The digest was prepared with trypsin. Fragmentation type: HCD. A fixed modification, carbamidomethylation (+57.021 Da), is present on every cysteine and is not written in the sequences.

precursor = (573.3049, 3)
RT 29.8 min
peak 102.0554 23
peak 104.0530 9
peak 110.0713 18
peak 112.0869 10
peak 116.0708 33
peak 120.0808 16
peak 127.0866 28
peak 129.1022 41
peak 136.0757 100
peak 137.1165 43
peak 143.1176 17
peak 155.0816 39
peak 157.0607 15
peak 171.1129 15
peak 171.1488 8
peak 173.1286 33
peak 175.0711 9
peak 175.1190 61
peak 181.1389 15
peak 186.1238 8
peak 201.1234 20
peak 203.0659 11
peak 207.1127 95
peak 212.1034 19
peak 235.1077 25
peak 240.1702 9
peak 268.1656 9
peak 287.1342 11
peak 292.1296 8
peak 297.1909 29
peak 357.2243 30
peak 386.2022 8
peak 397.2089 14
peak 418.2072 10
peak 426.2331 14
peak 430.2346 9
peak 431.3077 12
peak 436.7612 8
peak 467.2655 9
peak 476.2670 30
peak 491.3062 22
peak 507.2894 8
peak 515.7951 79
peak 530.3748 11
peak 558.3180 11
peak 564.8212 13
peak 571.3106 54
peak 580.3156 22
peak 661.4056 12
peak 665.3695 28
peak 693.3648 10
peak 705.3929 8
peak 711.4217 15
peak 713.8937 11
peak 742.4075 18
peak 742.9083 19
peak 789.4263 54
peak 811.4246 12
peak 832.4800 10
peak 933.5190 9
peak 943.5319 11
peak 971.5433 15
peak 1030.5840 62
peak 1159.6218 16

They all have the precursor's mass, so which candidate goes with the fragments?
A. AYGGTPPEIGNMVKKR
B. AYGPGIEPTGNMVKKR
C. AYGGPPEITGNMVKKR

Which one? B, AYGPGIEPTGNMVKKR. Matching b and y ions: 9 for A, 15 for B and 11 for C.

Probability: 99%
Marked peaks:
y1 175.12
y3 431.31
y4 530.37
y7 832.48
y8 933.52
y8++ 467.27
y9 1030.58
y9++ 515.80
y10 1159.62
y10++ 580.32
y12++ 665.37
y13++ 713.89
y13+++ 476.27
y14++ 742.41
b2 235.11
b3 292.13
y9-NH3++ 507.29
y10-H2O++ 571.31
a2 207.11
internal GP-CO 127.09
internal GI-CO 143.12
internal GP 155.08
internal GI 171.11
internal GPG 212.10
internal PGI 268.17
internal PGIE 397.21
Imm-E 102.06
Imm-M 104.05
Imm-R-NH3 112.09
Imm-Y 136.08
y14++ isotope 742.91